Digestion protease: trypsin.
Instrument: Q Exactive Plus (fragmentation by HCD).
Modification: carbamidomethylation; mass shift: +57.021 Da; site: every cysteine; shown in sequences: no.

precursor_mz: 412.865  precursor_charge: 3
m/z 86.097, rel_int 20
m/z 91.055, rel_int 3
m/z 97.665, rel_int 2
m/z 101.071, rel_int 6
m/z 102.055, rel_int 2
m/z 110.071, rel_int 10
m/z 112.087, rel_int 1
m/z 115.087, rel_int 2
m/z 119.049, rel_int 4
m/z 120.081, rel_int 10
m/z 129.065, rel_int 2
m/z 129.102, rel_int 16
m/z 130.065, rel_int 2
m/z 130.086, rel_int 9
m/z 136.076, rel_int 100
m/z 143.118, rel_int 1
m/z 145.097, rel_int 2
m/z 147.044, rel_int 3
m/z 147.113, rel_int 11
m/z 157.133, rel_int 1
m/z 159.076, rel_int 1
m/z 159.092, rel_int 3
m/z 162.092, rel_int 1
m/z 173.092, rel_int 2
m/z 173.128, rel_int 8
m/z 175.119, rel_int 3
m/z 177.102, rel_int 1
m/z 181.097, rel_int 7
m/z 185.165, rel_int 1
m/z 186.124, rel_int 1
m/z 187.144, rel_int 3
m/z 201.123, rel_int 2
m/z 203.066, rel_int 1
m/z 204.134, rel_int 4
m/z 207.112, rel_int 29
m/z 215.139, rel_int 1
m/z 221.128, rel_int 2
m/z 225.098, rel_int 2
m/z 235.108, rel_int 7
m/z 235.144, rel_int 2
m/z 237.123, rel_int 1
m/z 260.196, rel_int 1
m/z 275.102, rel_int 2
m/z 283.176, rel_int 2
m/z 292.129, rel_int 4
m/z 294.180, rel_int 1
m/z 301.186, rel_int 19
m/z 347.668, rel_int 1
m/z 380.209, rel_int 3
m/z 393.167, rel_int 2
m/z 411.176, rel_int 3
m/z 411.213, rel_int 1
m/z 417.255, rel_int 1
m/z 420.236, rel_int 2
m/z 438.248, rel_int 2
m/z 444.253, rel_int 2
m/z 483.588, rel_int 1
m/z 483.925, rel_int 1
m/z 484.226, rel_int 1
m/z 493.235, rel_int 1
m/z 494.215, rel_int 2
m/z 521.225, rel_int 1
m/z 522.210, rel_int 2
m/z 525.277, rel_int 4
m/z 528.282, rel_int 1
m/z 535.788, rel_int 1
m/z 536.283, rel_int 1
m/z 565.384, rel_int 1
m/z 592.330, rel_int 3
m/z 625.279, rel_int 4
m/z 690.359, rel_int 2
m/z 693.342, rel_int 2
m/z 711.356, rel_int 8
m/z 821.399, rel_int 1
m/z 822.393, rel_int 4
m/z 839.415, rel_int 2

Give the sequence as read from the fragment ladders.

For precursor m/z 412.865 and charge 3+: neutral mass 1235.573 Da.

y series, C-terminal residue first, counted from water plus a proton (19.018):
y1 147.113: +128.095 = K
y2 204.134: +57.021 = G
y3 301.186: +97.052 = P
y4 438.248: +137.062 = H
y5 525.277: +87.029 = S
y6 711.356: +186.079 = W
y7 839.415: +128.059 = Q
From: last y ion; to: whole peptide (MH+); difference: 397.17 = an unassigned stretch

The steps fix (397.17 Da)QWSHPGK, where a mass stands for residues that they leave open.

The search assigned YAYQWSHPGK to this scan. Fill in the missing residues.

397.17 Da is YAY, whose residues add up to 397.164.
The peptide's calculated mass is 1235.572 Da.

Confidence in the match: high, 99%
Explained peaks: 147.113 y1, 204.134 y2, 301.186 y3, 438.248 y4, 525.277 y5, 711.356 y6, 839.415 y7, 235.108 b2, 129.102 y1-H2O, 130.086 y1-NH3, 186.124 y2-H2O, 283.176 y3-H2O, 420.236 y4-H2O, 693.342 y6-H2O, 347.668 y6-NH3 2+, 821.399 y7-H2O, 822.393 y7-NH3, 207.112 a2, 225.098 int. SH, 292.129 int. YQ, 393.167 int. WSH-H2O, 411.176 int. WSH, 101.071 imm. Q, 110.071 imm. H, 136.076 imm. Y, 159.092 imm. W